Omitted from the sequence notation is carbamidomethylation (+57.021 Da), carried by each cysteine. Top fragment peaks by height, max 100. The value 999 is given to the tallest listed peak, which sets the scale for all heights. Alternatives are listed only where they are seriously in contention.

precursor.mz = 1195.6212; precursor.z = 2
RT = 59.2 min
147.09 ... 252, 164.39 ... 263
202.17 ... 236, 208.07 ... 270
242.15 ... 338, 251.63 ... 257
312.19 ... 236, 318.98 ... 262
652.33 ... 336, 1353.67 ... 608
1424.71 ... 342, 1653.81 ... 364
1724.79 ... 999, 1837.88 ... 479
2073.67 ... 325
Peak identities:
| m/z | ion |
|---|---|
| 1353.67 | y12 |
| 1424.71 | y13 +A |
| 1724.79 | y16 +ADN |
| 1837.88 | y17 +I |
| 242.15 | b2 +QL |
Hits:
1. QLPTIIADNAGYDSSELVSQLR (weak)
Neutral mass: 2389.228 Da

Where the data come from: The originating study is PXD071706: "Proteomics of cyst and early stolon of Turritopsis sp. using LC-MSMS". Sample conditions: organism: Turritopsis sp; material: cyst; treatment: mechanical injury. Digestion: trypsin. Fragmentation: HCD; instrument: LTQ Orbitrap.